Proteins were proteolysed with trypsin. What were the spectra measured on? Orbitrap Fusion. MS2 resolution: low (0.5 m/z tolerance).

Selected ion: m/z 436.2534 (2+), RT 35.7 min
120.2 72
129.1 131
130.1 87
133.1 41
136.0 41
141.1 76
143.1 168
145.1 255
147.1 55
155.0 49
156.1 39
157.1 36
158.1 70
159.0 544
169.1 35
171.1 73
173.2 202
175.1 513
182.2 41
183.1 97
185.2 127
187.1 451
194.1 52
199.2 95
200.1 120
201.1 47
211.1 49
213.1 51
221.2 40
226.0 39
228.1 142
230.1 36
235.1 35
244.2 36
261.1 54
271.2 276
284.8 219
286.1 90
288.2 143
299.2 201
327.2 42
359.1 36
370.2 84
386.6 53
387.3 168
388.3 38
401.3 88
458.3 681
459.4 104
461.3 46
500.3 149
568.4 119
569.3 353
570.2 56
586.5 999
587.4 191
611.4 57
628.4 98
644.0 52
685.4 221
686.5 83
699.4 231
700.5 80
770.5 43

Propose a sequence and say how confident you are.
* DAVQAVIR: 99%

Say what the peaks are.
mz,ion
158.1,y1-NH3+
159.0,a2+
169.1,b2-H2O+
175.1,y1+
187.1,b2+
271.2,y2-NH3+
286.1,b3+
288.2,y2+
370.2,y3-NH3+
387.3,y3+
388.3,y3+ isotope
458.3,y4+
459.4,y4+ isotope
569.3,y5-NH3+
570.2,y5-NH3+ isotope
586.5,y5+
587.4,y5+ isotope
685.4,y6+
686.5,y6+ isotope

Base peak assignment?
For m/z 586.5, the assignment is y5+: the last 5 residues (QAVIR), charge 1+.